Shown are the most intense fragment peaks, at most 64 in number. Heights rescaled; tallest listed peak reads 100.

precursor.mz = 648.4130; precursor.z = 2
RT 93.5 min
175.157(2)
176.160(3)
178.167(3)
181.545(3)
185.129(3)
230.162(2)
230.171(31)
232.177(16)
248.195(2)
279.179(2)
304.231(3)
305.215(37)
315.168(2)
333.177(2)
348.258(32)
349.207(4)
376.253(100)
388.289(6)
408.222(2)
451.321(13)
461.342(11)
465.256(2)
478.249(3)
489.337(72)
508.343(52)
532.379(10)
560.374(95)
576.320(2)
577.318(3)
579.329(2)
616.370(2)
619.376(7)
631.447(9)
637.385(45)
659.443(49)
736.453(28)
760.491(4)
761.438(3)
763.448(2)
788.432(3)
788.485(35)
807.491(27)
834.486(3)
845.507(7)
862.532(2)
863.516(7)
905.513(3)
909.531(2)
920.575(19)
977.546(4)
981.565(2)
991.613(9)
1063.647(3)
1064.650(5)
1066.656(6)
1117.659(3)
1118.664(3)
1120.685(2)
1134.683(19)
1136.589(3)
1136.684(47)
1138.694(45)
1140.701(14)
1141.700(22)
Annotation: 451.321 -> y1+, 508.343 -> y2+, 637.385 -> y3+, 736.453 -> y4+, 807.491 -> y5+, 920.575 -> y6+, 376.253 -> b1+, 489.337 -> b2+, 560.374 -> b3+, 659.443 -> b4+, 788.485 -> b5+, 845.507 -> b6+, 619.376 -> y3-H2O+, 348.258 -> a1+, 461.342 -> a2+, 532.379 -> a3+, 631.447 -> a4+, 760.491 -> a5+, 185.129 -> int. LA, 305.215 -> whole tag
Candidates:
#1 (+304.21)-ALAVEGK(+304.21), 0.99
Chemical formula: C46[13C]14H104N10[15N]4O16; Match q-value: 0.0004; Observed mass: 1294.811 Da

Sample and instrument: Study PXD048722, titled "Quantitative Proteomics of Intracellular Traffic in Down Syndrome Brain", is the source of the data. The material is from Mus musculus. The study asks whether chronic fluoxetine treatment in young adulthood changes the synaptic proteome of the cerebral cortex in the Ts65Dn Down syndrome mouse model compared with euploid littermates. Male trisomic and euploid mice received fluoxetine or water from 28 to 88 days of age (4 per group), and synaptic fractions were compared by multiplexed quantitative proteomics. The protease here was trypsin. Instrument used: Orbitrap Fusion.